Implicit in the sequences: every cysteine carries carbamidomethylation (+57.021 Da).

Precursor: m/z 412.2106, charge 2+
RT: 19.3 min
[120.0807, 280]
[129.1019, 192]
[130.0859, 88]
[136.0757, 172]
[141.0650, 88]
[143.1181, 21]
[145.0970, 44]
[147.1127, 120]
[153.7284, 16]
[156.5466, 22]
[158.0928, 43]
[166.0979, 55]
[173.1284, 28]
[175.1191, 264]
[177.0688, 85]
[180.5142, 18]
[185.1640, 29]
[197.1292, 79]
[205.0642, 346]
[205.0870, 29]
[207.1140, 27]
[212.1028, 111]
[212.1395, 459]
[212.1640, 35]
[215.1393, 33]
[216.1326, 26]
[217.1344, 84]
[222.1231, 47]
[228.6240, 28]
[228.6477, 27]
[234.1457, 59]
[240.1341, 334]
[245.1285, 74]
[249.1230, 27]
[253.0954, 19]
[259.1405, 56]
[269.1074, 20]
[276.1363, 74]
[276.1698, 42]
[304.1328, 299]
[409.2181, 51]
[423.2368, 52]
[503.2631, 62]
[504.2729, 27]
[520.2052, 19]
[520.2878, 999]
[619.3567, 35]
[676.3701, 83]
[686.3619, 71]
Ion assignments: y1 +R 175.12, y2 +T 276.17, y3 +F 423.24, y4 +P 520.29, y5 +V 619.36, b2 +M(+15.99)G 205.06, b3 +V 304.13, y1-NH3 158.09, y2-NH3 259.14, y4-NH3 503.26, b2-CH4SO 141.07, b3-CH4SO 240.13, a2 177.07, a3 276.14, int. VP 197.13, int. PF-CO 217.13, int. PF 245.13, int. FT 249.12, imm. F 120.08
Candidates, best first:
1) M(+15.99)GVPFTR (99%)
Mods: oxidation on M1; Formula: C36H58N10O10S; Explained intensity: 63%; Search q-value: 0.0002; Precursor neutral mass: 822.407 Da

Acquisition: Digested with trypsin. MS instrument: Q Exactive HF | fragmentation: HCD.